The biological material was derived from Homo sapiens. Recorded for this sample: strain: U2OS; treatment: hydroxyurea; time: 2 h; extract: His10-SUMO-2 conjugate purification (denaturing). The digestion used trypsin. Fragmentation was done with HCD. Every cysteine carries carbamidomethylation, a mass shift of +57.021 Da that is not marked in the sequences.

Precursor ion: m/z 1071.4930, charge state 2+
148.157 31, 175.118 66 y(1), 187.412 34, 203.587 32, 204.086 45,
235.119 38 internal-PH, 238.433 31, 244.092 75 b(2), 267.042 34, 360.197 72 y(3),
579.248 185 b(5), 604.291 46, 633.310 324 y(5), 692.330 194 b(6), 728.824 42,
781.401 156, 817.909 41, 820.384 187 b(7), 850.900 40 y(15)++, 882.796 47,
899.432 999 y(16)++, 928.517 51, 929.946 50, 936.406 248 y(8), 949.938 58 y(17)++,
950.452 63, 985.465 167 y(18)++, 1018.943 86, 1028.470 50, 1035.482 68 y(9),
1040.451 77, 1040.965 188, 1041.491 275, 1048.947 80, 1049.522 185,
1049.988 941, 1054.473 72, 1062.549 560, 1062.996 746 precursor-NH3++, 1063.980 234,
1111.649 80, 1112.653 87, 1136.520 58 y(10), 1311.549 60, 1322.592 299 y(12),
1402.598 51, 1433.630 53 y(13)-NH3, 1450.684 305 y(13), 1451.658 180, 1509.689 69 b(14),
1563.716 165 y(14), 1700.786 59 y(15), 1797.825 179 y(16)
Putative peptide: (carb)-EATPHLQGETVSTDSWGQR (prob. 0.99)
Elemental formula: C89H136N28O34
Precursor error: -2.8 ppm
Explained intensity: 54%
Protein match: Zinc finger protein 646 (ZNF646, O15015)
Residues: 112-130
Taxon: Homo sapiens